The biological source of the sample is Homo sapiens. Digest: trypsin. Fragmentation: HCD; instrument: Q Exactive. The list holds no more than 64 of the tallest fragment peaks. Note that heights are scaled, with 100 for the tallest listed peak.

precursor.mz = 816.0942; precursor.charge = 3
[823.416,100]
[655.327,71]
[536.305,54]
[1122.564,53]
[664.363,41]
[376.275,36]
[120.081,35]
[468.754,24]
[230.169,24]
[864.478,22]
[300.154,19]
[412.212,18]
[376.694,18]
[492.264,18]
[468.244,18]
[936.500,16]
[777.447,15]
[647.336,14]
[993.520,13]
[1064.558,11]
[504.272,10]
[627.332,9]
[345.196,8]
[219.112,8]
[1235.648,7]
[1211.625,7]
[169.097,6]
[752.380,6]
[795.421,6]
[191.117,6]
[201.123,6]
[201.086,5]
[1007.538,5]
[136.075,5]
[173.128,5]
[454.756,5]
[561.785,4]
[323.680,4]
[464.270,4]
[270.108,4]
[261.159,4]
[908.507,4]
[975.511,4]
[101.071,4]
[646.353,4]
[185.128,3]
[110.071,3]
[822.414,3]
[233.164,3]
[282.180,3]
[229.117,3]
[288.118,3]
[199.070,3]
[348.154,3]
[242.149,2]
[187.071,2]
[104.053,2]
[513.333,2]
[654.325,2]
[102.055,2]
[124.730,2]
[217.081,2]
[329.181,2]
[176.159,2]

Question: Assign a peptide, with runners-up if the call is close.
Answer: [TMT6plex]-DFYPAIADLFAESLQC[Carbamidomethyl]K[TMT6plex], 99%

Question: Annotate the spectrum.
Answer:
immonium Q: 101.07
immonium E: 102.06
immonium F: 120.08
immonium Y: 136.08
int. PA: 169.10
int. SL-CO: 173.13
int. AI: 185.13
int. AD: 187.07
int. FA-CO: 191.12
int. ES-H2O: 199.07
int. AE: 201.09
int. SL: 201.12
int. ES: 217.08
int. FA: 219.11
int. DL: 229.12
intact tag: 230.17
int. LF-CO: 233.16
int. LQ: 242.15
int. LF: 261.16
int. AES-H2O: 270.11
int. PAI: 282.18
int. AES: 288.12
int. IAD: 300.15
int. SLQ: 329.18
b1: 345.20
int. FAE: 348.15
y1: 376.28
a2: 464.27
int. PAIAD: 468.24
b2: 492.26
y2: 536.31
a3: 627.33
y3-H2O: 646.35
y3-NH3: 647.34
b3: 655.33
y3: 664.36
b4: 752.38
y4: 777.45
a5: 795.42
b5: 823.42
y5: 864.48
a6: 908.51
b6: 936.50
y6-H2O: 975.51
y6: 993.52
b7: 1007.54
y7: 1064.56
b8: 1122.56
y8: 1211.63
b9: 1235.65

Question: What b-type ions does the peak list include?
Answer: b1, b2, b3, b4, b5, b6, b7, b8 and b9.

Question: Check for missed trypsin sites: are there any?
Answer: Count: 0.